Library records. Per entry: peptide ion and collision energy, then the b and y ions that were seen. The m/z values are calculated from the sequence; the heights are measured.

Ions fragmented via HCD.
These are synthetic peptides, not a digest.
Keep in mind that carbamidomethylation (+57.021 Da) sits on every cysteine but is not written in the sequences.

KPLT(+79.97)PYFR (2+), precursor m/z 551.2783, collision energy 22
582.30 100 [y4]
487.23 68 [y7 2+]
226.15 55 [b2]
876.40 37 [y6]
973.45 29 [y7]
520.25 23 [b4]
763.32 21 [y5]
339.24 11 [b3]
175.12 10 [y1]
322.19 7 [y2]
927.44 5 [b7]
780.37 4 [b6]

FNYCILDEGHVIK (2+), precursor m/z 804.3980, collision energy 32
262.12 100 [b2]
910.50 84 [y8]
1023.58 48 [y9]
1183.61 42 [y10]
797.42 39 [y7]
425.18 31 [b3]
1346.68 24 [y11]
147.11 20 [y1]
553.35 20 [y5]
260.20 14 [y2]
359.27 8 [y3]
496.32 8 [y4]
585.21 7 [b4]
673.84 3 [y11 2+]
698.30 3 [b5]
1249.53 3 [b10]
592.31 2 [y10 2+]
1348.60 2 [b11]

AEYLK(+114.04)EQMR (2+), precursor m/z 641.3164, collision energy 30
805.40 100 [y5]
563.26 59 [y4]
918.48 55 [y6]
1081.55 51 [y7]
541.28 48 [y7 2+]
201.09 40 [b2]
364.15 39 [b3]
459.74 23 [y6 2+]
434.22 19 [y3]
175.12 17 [y1]
306.16 12 [y2]
403.20 11 [y5 2+]
477.23 5 [b4]
719.37 5 [b5]
605.80 3 [y8 2+]
1210.59 2 [y8]

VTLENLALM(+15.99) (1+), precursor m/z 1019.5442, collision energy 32
279.14 100 [y2]
670.38 80 [b6]
166.05 73 [y1]
557.29 53 [b5]
741.41 49 [b7]
350.17 38 [y3]
443.25 36 [b4]
463.26 25 [y4]
201.12 18 [b2]
314.21 14 [b3]
854.50 12 [b8]
577.30 10 [y5]